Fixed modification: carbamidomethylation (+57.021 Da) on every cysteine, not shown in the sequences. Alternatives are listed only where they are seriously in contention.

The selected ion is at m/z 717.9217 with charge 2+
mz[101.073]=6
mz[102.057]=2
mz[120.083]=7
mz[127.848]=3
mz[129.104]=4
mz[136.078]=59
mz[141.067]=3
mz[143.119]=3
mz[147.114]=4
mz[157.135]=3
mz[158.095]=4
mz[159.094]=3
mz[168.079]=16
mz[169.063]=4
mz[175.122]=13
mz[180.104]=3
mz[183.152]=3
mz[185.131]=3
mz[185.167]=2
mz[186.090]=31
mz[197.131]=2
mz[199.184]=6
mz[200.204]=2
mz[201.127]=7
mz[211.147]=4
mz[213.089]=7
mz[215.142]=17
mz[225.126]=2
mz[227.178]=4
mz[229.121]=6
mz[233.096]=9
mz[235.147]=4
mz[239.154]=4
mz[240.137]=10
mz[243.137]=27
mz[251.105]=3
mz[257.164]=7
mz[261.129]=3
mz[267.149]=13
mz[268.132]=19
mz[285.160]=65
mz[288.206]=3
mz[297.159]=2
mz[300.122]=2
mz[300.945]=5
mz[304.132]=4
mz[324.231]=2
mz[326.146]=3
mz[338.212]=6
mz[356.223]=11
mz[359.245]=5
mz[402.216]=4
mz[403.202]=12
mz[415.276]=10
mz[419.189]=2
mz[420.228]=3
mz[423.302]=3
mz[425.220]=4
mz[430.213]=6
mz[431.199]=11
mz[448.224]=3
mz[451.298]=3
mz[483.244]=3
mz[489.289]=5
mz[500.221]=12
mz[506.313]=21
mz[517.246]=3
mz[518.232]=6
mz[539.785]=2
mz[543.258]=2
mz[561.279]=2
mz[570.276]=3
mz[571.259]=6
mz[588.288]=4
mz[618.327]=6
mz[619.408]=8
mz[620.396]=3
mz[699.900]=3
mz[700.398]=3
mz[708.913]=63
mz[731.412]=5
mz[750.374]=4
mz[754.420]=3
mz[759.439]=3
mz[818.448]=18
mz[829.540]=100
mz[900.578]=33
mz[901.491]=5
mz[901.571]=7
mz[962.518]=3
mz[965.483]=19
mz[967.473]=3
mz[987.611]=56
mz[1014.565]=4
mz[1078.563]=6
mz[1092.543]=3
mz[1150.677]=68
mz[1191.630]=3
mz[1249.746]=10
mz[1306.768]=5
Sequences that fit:
- QGVYSAPLIFALR: 0.75
- QGVYSAPLIFAIR: 0.25
Precursor neutral mass: 1433.829 Da
What each peak is (best match):
- 101.073: a1
- 120.083: imm. F
- 136.078: imm. Y
- 157.135: internal AL-CO
- 158.095: a2
- 168.079: b2-H2O
- 169.063: b2-NH3
- 175.122: y1
- 183.152: internal PL-CO
- 185.131: internal AL
- 186.090: b2
- 199.184: internal LI-CO
- 211.147: internal PL
- 227.178: internal LI
- 233.096: internal YS-H2O
- 251.105: internal YS
- 257.164: a3
- 267.149: b3-H2O
- 268.132: b3-NH3
- 285.160: b3
- 288.206: y2
- 324.231: internal PLI
- 359.245: y3
- 415.276: y7^2+
- 420.228: a4
- 430.213: b4-H2O
- 431.199: b4-NH3
- 448.224: b4
- 489.289: y4-NH3
- 506.313: y4
- 517.246: b5-H2O
- 518.232: b5-NH3
- 588.288: b6-H2O
- 708.913: p-H2O^2+
- 829.540: y7
- 900.578: y8
- 987.611: y9
- 1150.677: y10
- 1249.746: y11
- 1306.768: y12

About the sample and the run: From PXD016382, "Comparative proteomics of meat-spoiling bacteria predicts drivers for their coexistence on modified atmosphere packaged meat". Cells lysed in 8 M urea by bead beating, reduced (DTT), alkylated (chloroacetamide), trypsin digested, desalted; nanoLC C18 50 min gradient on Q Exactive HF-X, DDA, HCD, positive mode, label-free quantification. The sample: material: bacterial cells; medium: meat simulation medium; time: exponential growth phase. Proteolytic enzyme: trypsin. Spectra were recorded on Q Exactive HF-X using HCD fragmentation.